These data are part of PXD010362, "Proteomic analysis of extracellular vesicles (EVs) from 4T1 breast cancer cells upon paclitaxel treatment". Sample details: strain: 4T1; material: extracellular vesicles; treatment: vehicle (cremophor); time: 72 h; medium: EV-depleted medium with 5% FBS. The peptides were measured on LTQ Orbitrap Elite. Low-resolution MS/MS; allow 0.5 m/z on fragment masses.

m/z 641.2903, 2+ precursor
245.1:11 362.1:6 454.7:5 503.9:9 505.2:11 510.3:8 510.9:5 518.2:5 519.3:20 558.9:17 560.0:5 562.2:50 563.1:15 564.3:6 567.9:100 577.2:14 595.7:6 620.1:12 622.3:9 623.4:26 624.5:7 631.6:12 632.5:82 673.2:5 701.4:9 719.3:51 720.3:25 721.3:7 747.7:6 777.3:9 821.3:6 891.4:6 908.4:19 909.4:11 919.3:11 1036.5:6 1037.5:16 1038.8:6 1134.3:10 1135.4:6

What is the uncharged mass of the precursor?
Computed: 1280.566 Da. Method: (m/z − 1.00728) × 2.

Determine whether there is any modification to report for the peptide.
Reportable modification: yes; carbamidomethylation on C5 and carbamidomethylation on C8.

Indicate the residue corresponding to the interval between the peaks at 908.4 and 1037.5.
Gap 129.1: glutamate (E), residue mass 129.0.

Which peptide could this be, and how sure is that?
FPESC(+57.02)RPC(+57.02)TK
Confidence in the match: 99%
Alternatives: none

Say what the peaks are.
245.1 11 b2
362.1 6 ?
454.7 5 y7^2
503.9 9 ?
505.2 11 y4
510.3 8 y8-H2O^2
510.9 5 ?
518.2 5 ?
519.3 20 y8^2
558.9 17 y9-H2O^2
560.0 5 ?
562.2 50 ?
563.1 15 ?
564.3 6 ?
567.9 100 y9^2
577.2 14 ?
595.7 6 ?
620.1 12 ?
622.3 9 ?
623.4 26 ?
624.5 7 ?
631.6 12 ?
632.5 82 prec-H2O^2
673.2 5 ?
701.4 9 ?
719.3 51 ?
720.3 25 ?
721.3 7 ?
747.7 6 ?
777.3 9 b6
821.3 6 y6
891.4 6 y7-NH3
908.4 19 y7
909.4 11 y7 iso1
919.3 11 ?
1036.5 6 ?
1037.5 16 y8
1038.8 6 ?
1134.3 10 y9
1135.4 6 ?

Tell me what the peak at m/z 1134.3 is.
The annotation at m/z 1134.3 is y9, which stands for the last 9 residues (PESCRPCTK), charge 1+.